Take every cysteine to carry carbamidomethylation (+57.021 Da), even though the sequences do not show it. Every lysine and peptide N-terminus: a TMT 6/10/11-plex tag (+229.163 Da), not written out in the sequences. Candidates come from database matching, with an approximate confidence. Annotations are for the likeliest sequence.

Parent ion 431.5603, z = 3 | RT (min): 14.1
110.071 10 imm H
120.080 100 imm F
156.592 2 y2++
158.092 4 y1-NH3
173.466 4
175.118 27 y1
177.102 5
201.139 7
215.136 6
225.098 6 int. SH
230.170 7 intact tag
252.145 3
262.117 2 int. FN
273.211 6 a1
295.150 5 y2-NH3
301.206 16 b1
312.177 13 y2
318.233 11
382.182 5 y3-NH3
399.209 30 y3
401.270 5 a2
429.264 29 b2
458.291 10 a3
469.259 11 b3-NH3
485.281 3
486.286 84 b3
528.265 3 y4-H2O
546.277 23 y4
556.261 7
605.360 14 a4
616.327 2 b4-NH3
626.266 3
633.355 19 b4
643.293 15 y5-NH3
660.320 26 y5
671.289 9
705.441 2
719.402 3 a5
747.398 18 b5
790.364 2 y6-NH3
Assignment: AQGFNFSHR
Reliability: 99%
PTMs: only the fixed ones
Elemental formula: C55[13C]4H86N17[15N]O15
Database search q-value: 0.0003
From protein: DUF2433 domain-containing protein (CTHT_0043510, G0S8V0)
Neutral mass: 1291.659 Da
Order not shown by the fragments: none

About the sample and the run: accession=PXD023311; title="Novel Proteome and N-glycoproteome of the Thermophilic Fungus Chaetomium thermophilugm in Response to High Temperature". Material from Thermochaetoides thermophila was analysed. Experimental condition: strain: CGMCC 3.17990; material: mycelium; medium: CCM medium; time: 3 days growth; temperature: 30, 50 and 55 °C mixed in one TMT set; fraction: 6. Peptides were produced with trypsin as the protease. Instrument: Q Exactive Plus, HCD.